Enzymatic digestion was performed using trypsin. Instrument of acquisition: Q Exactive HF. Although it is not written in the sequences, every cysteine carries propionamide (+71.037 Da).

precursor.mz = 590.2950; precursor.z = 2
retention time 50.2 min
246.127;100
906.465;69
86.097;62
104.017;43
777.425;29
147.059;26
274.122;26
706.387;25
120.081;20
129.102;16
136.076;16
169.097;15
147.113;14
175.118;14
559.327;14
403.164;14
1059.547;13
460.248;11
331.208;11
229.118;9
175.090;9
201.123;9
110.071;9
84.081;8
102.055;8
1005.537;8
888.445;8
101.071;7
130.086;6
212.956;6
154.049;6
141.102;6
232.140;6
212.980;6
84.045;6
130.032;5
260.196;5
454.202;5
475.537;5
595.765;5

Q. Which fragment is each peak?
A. 246.13: a2, 906.47: y8, 777.43: y7, 147.06: a1, 274.12: b2, 706.39: y6, 120.08: immonium F, 175.12: y1, 403.16: b3, 460.25: y4, 331.21: y3, 229.12: internal VE, 201.12: internal VE-CO, 102.06: immonium E, 1005.54: y9, 232.14: y2, 84.05: immonium E-H2O

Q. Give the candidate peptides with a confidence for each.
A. CVEAFVEVGR (confidence 99%)

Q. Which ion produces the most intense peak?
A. m/z 246.127 corresponds to a2, i.e. the first 2 residues (CV), charge 1+, minus CO.

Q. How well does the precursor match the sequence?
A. Theoretical m/z = 590.2950, thus error = 0.0 ppm.

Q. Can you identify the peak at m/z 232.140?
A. The peak at m/z 232.140 is y2: the last 2 residues (GR), charge 1+.